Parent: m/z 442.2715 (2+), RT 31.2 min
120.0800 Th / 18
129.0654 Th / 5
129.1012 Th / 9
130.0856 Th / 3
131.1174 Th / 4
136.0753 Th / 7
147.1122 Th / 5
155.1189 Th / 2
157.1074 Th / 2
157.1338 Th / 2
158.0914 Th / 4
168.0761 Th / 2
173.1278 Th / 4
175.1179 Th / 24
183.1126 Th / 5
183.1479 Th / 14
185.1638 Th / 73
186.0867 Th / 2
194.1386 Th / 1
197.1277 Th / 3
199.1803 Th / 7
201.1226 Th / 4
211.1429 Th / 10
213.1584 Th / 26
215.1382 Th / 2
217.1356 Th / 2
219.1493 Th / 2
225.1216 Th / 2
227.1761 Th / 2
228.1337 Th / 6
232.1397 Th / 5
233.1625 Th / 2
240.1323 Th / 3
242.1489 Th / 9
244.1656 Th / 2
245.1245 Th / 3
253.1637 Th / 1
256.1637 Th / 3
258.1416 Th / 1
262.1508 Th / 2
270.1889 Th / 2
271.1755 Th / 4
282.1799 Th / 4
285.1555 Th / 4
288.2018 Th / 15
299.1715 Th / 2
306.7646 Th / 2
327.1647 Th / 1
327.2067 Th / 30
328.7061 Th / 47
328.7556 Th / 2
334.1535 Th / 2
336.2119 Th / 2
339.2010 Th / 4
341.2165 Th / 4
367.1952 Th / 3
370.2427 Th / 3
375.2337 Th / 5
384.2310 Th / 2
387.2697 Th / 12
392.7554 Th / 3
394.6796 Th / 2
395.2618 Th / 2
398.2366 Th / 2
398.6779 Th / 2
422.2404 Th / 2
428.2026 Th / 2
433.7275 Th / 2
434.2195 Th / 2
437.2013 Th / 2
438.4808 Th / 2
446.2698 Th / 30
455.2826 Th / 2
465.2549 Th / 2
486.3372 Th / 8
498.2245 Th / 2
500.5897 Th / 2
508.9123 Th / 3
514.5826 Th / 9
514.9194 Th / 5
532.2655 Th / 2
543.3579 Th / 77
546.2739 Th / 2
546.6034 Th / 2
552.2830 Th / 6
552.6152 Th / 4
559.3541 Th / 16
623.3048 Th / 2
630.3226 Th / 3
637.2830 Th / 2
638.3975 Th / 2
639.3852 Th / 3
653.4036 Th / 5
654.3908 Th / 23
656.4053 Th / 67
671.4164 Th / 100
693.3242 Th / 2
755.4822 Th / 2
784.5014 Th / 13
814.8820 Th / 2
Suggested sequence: GAVPLAISR - 0.99
PTMs: none
Mass error: -0.3 ppm
Matched intensity: 27%
Cleavages seen: 7 of 8
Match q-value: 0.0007
From protein: AP-2 complex subunit alpha (apa-2, Q22601)
Residues: 223-231
Taxon: Caenorhabditis elegans
Stretches of unproven order: G1-A2
What each peak is: [(129.0654, "b2"), (157.1074, "y1-H2O"), (158.0914, "y1-NH3"), (175.1179, "y1"), (228.1337, "b3"), (245.1245, "y2-NH3"), (262.1508, "y2"), (271.1755, "y5-H2O 2+"), (282.1799, "internal PLA"), (328.7061, "y6 2+"), (375.2337, "y3"), (395.2618, "internal PLAI"), (446.2698, "y4"), (559.3541, "y5"), (638.3975, "y6-H2O"), (639.3852, "y6-NH3"), (656.4053, "y6"), (755.4822, "y7")]

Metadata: Sample organism: Caenorhabditis elegans. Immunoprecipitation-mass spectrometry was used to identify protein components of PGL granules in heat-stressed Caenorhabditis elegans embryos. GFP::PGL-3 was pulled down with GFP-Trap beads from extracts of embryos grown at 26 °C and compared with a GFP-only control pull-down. Experimental condition: material: embryos; treatment: heat stress (26 °C); extract: GFP-Trap immunoprecipitation. Digestion was done with trypsin. For these measurements the instrument was Orbitrap Exploris 480 and fragmentation was done by HCD.